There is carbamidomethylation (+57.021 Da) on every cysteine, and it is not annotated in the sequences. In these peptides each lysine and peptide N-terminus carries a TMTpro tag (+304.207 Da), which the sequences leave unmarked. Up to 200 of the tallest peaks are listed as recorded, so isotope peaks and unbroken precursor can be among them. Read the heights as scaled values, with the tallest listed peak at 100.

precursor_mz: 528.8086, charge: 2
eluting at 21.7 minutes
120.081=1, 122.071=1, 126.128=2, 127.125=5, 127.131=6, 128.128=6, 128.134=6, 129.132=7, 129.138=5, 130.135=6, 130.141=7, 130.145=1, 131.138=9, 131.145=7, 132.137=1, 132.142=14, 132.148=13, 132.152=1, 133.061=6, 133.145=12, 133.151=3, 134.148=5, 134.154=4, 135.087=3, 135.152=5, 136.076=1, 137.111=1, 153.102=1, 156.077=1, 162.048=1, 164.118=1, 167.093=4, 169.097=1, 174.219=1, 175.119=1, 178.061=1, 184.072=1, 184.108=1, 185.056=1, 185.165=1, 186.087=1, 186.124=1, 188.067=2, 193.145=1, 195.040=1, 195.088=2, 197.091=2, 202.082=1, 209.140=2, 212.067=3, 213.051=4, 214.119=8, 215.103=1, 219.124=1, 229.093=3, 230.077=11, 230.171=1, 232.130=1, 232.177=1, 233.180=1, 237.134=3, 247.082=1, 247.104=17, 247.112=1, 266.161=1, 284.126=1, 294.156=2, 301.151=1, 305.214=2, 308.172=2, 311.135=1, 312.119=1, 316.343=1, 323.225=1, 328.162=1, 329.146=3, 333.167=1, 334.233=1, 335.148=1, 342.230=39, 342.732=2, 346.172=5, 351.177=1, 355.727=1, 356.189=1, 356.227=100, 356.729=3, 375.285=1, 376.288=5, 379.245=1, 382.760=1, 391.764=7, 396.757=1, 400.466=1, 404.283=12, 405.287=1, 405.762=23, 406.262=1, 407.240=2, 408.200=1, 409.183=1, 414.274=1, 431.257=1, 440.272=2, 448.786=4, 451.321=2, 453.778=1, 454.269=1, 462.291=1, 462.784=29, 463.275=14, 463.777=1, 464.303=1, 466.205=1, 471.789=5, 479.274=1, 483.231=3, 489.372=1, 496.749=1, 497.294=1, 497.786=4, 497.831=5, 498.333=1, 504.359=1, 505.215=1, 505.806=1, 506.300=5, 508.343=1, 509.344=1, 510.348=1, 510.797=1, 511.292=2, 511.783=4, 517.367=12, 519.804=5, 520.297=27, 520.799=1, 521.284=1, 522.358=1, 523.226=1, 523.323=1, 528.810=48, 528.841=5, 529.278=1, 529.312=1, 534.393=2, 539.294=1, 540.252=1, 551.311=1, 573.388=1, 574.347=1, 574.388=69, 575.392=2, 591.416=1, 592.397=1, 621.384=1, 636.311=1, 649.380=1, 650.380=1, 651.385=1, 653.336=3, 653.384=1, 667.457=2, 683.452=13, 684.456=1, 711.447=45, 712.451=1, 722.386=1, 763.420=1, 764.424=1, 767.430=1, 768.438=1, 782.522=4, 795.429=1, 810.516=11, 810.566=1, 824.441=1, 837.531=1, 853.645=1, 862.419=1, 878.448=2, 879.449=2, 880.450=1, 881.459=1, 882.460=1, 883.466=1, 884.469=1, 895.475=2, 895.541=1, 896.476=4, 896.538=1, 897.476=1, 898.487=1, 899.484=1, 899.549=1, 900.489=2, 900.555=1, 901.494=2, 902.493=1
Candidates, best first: {"VLGHVNN": "99%"}
Precursor error: -2.1 ppm | Matched intensity: 76% | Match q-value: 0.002 | Protein: Ganglioside-induced differentiation-associated protein 1 (Gdap1, O88741) | Position in protein: 292-298 | Protein's organism: Mus musculus | Measured neutral mass: 1055.603 Da | Cleavage: one end was not made by the enzyme | Stretches of unproven order: none
Identified fragments: 126.13 -> reporter, 127.13 -> reporter, 127.13 -> reporter, 128.13 -> reporter, 128.13 -> reporter, 129.13 -> reporter, 129.14 -> reporter, 130.14 -> reporter, 130.14 -> reporter, 130.15 -> reporter, 131.14 -> reporter, 131.15 -> reporter, 132.14 -> reporter, 132.14 -> reporter, 132.15 -> reporter, 132.15 -> reporter, 133.15 -> reporter, 133.15 -> reporter, 134.15 -> reporter, 134.15 -> reporter, 135.15 -> reporter, 167.09 -> int. GH-28, 186.12 -> int. VN-28, 195.09 -> int. GH, 209.14 -> int. HV-28, 214.12 -> int. VN, 229.09 -> y2-18, 230.08 -> y2-17, 237.13 -> int. HV, 247.10 -> y2, 294.16 -> int. GHV, 305.21 -> tag ion, 308.17 -> int. LGH, 328.16 -> y3-18, 329.15 -> y3-17, 346.17 -> y3, 351.18 -> int. HVN, 356.23 -> b4^2+, 356.73 -> b4^2+ isotope, 376.29 -> a1, 396.76 -> b5-18^2+, 404.28 -> b1, 405.29 -> b1 isotope, 405.76 -> b5^2+, 406.26 -> b5^2+ isotope, 407.24 -> int. LGHV, 408.20 -> int. GHVN, 453.78 -> b6-18^2+, 454.27 -> b6-17^2+, 462.78 -> b6^2+, 466.21 -> y4-17, 483.23 -> y4, 489.37 -> a2, 517.37 -> b2, 519.80 -> prec-18^2+, 520.30 -> prec-17^2+, 520.80 -> prec-17^2+ isotope, 523.23 -> y5-17, 528.81 -> prec^2+, 529.31 -> prec^2+ isotope, 540.25 -> y5, 574.39 -> b3, 575.39 -> b3 isotope, 636.31 -> y6-17, 653.34 -> y6, 683.45 -> a4, 684.46 -> a4 isotope, 711.45 -> b4, 712.45 -> b4 isotope, 782.52 -> a5, 810.52 -> b5

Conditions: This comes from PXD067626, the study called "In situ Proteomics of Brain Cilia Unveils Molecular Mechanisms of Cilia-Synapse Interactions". Material from Mus musculus was analysed. Experimental condition: extract: streptavidin-enriched biotinylated proteins; fraction: fraction 6. Digest: trypsin. Frag. method: HCD.